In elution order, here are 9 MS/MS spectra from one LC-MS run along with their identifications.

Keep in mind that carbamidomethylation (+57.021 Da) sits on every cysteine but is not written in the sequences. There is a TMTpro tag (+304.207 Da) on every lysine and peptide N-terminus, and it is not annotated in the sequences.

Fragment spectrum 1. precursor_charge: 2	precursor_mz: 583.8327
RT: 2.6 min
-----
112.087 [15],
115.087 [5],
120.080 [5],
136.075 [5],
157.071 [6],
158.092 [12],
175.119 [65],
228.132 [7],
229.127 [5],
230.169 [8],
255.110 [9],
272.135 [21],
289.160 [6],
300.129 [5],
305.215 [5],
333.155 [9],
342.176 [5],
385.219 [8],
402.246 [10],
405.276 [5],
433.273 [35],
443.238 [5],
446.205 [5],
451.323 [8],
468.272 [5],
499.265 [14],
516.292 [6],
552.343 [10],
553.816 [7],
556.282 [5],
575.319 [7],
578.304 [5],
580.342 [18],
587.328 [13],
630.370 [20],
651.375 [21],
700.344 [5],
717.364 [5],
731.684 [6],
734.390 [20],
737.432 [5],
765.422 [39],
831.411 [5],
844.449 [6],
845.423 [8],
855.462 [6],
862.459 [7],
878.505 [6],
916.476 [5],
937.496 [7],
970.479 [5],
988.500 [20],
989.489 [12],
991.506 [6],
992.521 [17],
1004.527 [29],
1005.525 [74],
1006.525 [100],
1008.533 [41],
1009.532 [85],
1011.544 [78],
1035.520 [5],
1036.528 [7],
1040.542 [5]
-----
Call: QFANLNR - 0.99
Bonds covered: 6 of 6
From protein: Focal adhesion kinase 1 (PTK2, Q05397)
Location: 230-236
Protein's organism: Homo sapiens
Ion assignments:
ion	m/z
y(1)	175.119
y(2)	289.160
y(3)	402.246
y(4)	516.292
y(5)	587.328
y(6)	734.390
b(1)	433.273
b(2)	580.342
b(3)	651.375
b(4)	765.422
b(5)	878.505
y(1)-NH3	158.092
y(2)-NH3	272.135
y(3)-NH3	385.219
y(4)-NH3	499.265
y(6)-NH3	717.364
a(1)	405.276
a(2)	552.343
a(4)	737.432
p-NH3^2	575.319
internal-FAN	333.155
internal-NLN	342.176
imm R-NH3	112.087
imm F	120.080
intact tag	305.215

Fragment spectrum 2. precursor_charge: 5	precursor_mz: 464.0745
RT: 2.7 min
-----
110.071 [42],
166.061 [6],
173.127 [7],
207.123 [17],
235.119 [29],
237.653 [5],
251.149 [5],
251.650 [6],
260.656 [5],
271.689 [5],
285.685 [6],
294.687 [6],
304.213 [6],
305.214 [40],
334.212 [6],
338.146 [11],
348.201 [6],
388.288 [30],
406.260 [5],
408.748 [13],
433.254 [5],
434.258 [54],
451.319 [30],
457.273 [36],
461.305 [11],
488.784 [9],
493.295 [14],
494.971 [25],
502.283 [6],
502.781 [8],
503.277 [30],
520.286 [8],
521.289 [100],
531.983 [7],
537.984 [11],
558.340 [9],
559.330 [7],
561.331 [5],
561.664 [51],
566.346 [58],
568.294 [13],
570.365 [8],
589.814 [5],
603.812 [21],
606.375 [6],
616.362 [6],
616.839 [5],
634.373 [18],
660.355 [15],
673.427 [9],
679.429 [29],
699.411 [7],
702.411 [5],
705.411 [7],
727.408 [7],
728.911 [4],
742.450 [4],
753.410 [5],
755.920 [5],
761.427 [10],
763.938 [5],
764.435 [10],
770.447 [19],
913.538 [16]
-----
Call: ESIAEHKPHIDK - 0.99
Bonds covered: 11 of 11
From protein: Microtubule-actin cross-linking factor 1, isoforms 6/7 (MACF1, O94854)
Location: 1955-1966
Protein's organism: Homo sapiens
Ion assignments:
ion	m/z
y(1)	451.319
y(2)	566.346
y(3)	679.429
y(4)^2	408.748
y(5)	913.538
y(5)^2	457.273
y(6)^2	673.427
y(7)^3	494.971
y(8)^3	537.984
y(9)^3	561.664
b(1)	434.258
b(2)	521.289
b(3)	634.373
b(4)	705.411
b(7)^2	702.411
b(2)-H2O	503.277
b(3)-H2O	616.362
a(1)	406.260
a(2)	493.295
a(3)	606.375
internal-PH-CO	207.123
internal-PH	235.119
internal-HI	251.149
internal-AEH	338.146
internal-PHI	348.201
internal-HK	570.365
internal-EHK	699.411
internal-AEHK	770.447
imm H	110.071
intact tag	305.214

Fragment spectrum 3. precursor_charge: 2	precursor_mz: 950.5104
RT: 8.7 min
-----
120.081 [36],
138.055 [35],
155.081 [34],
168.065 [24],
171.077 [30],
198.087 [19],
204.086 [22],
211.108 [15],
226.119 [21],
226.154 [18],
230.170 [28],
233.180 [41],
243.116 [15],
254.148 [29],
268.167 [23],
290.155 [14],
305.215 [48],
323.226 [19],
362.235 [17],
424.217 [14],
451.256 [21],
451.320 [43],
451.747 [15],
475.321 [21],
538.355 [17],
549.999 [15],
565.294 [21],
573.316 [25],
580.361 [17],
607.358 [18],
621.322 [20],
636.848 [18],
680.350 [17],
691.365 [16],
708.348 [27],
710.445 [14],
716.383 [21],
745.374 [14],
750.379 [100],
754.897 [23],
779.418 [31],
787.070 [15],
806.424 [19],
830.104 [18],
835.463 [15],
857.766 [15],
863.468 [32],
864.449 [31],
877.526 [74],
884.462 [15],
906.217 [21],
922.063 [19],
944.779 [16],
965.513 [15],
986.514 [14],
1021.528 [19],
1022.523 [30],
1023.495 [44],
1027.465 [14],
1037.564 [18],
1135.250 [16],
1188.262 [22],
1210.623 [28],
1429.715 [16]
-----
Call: GLCDLCPSLEK - 0.99
Bonds covered: 7 of 10
From protein: WD repeat domain phosphoinositide-interacting protein 4 (WDR45, Q9Y484)
Location: 146-156
Protein's organism: Homo sapiens
Ion assignments:
ion	m/z
y(1)	451.320
y(2)	580.361
y(5)	877.526
y(6)	1037.564
b(1)	362.235
b(2)	475.321
b(4)	750.379
b(5)	863.468
b(6)	1023.495
a(3)	607.358
a(5)	835.463
intact tag	305.215

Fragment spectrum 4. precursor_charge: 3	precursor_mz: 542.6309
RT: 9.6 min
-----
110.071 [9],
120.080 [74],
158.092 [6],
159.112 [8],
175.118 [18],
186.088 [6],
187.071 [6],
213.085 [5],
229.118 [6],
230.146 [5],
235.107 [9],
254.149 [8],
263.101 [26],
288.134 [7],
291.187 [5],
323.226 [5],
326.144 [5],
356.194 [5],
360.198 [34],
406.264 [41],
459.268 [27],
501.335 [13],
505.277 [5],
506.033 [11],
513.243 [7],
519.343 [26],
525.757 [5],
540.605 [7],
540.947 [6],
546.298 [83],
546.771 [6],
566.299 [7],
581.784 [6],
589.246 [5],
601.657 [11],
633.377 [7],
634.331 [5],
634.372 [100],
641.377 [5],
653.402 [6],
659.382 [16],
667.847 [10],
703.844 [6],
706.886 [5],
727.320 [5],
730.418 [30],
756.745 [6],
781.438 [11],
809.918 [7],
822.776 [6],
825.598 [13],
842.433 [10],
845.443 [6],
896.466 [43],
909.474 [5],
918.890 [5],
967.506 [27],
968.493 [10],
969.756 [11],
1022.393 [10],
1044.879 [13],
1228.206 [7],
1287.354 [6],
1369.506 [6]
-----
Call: TLDFDALSVGQR - 0.99
Bonds covered: 10 of 11
From protein: Isoform LCRMP-4 of Dihydropyrimidinase-related protein 3 (DPYSL3, Q14195-2)
Location: 49-60
Protein's organism: Homo sapiens
Ion assignments:
ion	m/z
y(1)	175.118
y(3)	360.198
y(4)	459.268
y(5)	546.298
y(6)	659.382
y(7)	730.418
y(8)	845.443
b(1)	406.264
b(2)	519.343
b(3)	634.372
b(4)	781.438
b(5)	896.466
b(6)	967.506
y(1)-NH3	158.092
y(6)-H2O	641.377
b(2)-H2O	501.335
internal-GQ	186.088
internal-DA	187.071
internal-LD	229.118
internal-DF-CO	235.107
internal-DF	263.101
imm F	120.080

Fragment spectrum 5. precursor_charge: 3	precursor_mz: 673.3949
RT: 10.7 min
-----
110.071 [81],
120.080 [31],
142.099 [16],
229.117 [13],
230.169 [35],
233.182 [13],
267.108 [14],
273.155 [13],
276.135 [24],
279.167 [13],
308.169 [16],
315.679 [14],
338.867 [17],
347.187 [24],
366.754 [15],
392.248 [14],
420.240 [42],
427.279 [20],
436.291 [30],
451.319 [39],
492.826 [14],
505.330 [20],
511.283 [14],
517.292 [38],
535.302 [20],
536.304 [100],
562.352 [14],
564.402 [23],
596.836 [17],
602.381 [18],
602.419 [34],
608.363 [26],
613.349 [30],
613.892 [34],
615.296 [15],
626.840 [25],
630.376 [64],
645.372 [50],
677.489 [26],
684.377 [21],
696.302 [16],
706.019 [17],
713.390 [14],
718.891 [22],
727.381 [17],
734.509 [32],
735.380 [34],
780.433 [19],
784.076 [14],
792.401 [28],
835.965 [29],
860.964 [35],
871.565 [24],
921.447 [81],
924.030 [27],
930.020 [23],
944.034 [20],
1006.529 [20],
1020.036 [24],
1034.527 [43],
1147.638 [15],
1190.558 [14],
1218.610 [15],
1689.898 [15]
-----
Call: SIDDGELLHGILK - 0.99
Bonds covered: 11 of 12
From protein: E3 ubiquitin-protein ligase listerin (LTN1, O94822)
Location: 1179-1191
Protein's organism: Homo sapiens
Ion assignments:
ion	m/z
y(1)	451.319
y(2)	564.402
y(3)	677.489
y(4)	734.509
y(5)	871.565
y(5)^2	436.291
y(6)^2	492.826
y(8)^2	613.892
b(1)	392.248
b(2)	505.330
b(4)	735.380
b(5)	792.401
b(6)	921.447
b(7)	1034.527
b(11)-H2O^2	718.891
a(7)	1006.529
internal-LHG	308.169
imm H	110.071

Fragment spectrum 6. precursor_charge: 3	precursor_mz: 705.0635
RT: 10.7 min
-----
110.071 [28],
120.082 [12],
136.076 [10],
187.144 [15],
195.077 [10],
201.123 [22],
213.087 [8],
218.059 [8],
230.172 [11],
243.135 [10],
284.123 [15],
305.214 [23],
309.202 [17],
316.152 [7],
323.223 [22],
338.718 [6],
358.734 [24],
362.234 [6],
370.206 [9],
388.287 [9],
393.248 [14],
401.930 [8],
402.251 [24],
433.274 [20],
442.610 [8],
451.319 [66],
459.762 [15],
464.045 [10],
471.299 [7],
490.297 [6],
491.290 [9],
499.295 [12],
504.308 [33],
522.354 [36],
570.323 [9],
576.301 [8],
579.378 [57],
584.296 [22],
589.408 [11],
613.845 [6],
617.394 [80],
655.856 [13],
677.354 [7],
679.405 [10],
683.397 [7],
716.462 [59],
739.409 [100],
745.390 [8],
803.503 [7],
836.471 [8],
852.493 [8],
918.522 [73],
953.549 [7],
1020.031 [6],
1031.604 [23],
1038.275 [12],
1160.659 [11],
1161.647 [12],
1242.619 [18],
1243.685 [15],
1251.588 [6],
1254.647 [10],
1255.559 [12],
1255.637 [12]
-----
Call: QALVSDLETICGAK - 0.99
Bonds covered: 13 of 13
From protein: Tripartite motif-containing protein 3 (TRIM3, O75382)
Location: 217-230
Protein's organism: Homo sapiens
Ion assignments:
ion	m/z
y(1)	451.319
y(2)	522.354
y(3)	579.378
y(4)	739.409
y(4)^2	370.206
y(5)	852.493
y(6)	953.549
y(9)^2	655.856
b(1)	433.274
b(2)	504.308
b(3)	617.394
b(4)	716.462
b(5)	803.503
b(6)	918.522
b(7)	1031.604
b(8)	1160.659
b(9)-H2O	1243.685
internal-CG	218.059
internal-LE	243.135
internal-SDL	316.152
intact tag	305.214

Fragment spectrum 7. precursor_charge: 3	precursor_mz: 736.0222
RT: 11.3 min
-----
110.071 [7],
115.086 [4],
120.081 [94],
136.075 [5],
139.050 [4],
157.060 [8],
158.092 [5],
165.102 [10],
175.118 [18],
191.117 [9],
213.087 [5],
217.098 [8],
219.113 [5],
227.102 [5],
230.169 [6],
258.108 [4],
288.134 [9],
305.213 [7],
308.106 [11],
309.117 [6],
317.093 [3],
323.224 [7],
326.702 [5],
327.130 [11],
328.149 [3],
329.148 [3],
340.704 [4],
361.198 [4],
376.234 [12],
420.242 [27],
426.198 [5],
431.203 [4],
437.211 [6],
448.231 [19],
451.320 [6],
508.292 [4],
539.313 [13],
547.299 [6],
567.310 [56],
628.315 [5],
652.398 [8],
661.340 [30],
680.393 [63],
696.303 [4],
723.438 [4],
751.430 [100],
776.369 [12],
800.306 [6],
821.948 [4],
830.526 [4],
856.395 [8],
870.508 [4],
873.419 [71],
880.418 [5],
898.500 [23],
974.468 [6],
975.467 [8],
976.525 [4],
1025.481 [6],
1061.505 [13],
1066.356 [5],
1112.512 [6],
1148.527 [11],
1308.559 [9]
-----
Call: DFIAFCSSTPDNVSWR - 0.99
Bonds covered: 15 of 15
From protein: Caspase-1 (CASP1, P29466)
Location: 326-341
Protein's organism: Homo sapiens
Ion assignments:
ion	m/z
y(1)	175.118
y(2)	361.198
y(3)	448.231
y(4)	547.299
y(5)	661.340
y(6)	776.369
y(7)	873.419
y(7)^2	437.211
y(8)	974.468
y(9)	1061.505
y(10)	1148.527
y(11)	1308.559
b(1)	420.242
b(2)	567.310
b(3)	680.393
b(4)	751.430
b(5)	898.500
y(1)-NH3	158.092
y(3)-NH3	431.203
y(7)-NH3	856.395
a(2)	539.313
a(3)	652.398
a(4)	723.438
a(5)	870.508
internal-AF-CO	191.117
internal-PD	213.087
internal-AF	219.113
internal-FC	308.106
internal-PDN	327.130
internal-PDNV	426.198
imm F	120.081
intact tag	305.213

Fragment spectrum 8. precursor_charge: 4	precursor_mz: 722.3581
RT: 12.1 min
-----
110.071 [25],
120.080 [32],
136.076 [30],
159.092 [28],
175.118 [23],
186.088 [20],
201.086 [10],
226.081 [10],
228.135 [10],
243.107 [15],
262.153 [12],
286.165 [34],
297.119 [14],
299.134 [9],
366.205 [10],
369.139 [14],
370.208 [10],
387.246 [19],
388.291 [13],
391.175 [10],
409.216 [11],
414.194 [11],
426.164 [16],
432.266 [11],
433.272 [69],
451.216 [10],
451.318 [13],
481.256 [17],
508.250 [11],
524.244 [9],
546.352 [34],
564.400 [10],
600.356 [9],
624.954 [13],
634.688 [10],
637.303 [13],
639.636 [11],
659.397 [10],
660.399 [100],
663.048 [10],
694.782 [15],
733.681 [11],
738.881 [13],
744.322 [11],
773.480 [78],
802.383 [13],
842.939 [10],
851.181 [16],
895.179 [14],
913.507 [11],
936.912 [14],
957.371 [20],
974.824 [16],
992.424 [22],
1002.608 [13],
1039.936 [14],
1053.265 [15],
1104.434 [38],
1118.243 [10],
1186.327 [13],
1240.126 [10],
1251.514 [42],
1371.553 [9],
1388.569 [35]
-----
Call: QLNIIQNAEAVHFFCNYEESR - 0.99
Bonds covered: 12 of 20
From protein: 4-aminobutyrate aminotransferase, mitochondrial (ABAT, P80404)
Location: 61-81
Protein's organism: Homo sapiens
Ion assignments:
ion	m/z
y(1)	175.118
y(2)	262.153
y(7)	957.371
y(8)	1104.434
y(9)	1251.514
y(10)	1388.569
y(10)^2	694.782
y(11)^2	744.322
y(15)^2	936.912
b(1)	433.272
b(2)	546.352
b(3)	660.399
b(4)	773.480
y(10)-NH3	1371.553
y(16)-NH3^2	992.424
internal-NA	186.088
internal-AE	201.086
internal-LN	228.135
internal-QN	243.107
imm H	110.071
imm F	120.080
imm Y	136.076

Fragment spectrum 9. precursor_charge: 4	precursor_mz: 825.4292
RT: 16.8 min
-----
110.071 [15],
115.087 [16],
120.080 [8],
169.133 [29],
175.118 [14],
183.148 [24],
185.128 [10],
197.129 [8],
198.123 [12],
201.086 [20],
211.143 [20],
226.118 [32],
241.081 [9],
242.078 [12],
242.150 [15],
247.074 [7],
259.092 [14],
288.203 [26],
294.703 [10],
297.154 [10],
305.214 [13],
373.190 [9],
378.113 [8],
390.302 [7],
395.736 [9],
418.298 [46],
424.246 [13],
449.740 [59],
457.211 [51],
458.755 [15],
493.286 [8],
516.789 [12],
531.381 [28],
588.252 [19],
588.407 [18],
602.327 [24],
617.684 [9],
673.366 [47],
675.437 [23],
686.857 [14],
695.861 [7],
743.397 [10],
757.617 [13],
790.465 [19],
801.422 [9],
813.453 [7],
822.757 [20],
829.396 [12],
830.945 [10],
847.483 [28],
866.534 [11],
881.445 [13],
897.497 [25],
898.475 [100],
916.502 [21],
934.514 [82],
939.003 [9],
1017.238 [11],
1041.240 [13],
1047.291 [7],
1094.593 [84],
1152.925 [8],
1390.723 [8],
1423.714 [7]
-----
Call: LLGSDGSPLMDMLQLAEEPVPQAGQELR - 0.99
Bonds covered: 16 of 27
From protein: Nicotinate phosphoribosyltransferase (NAPRT, Q6XQN6)
Location: 426-453
Protein's organism: Homo sapiens
Ion assignments:
ion	m/z
y(1)	175.118
y(2)	288.203
y(5)	602.327
y(6)	673.366
y(7)	801.422
y(8)	898.475
y(8)^2	449.740
y(10)	1094.593
y(13)	1423.714
b(1)	418.298
b(2)	531.381
b(3)	588.407
b(4)	675.437
b(5)	790.465
b(6)	847.483
b(7)	934.514
b(11)	1390.723
y(8)-NH3	881.445
b(7)-H2O	916.502
a(1)	390.302
internal-PV-CO	169.133
internal-PL-CO	183.148
internal-LA	185.128
internal-PV	197.129
internal-PQ-CO	198.123
internal-AE	201.086
internal-PL	211.143
internal-PQ	226.118
internal-EE-H2O	241.081
internal-LQ	242.150
internal-MD	247.074
internal-EE	259.092
internal-PQA	297.154
internal-MLQ	373.190
internal-MDM	378.113
internal-PLMD	457.211
internal-PLMDM	588.252
intact tag	305.214

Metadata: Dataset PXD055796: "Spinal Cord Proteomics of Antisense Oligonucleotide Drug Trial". Sample: Homo sapiens. Conditions of this sample: run type: fraction series; material: spinal cord tissue; extract: high-pH reversed-phase peptide fraction; fraction: 87. Digestion of the proteins employed trypsin. Fragmentation: HCD; instrument: Orbitrap Astral.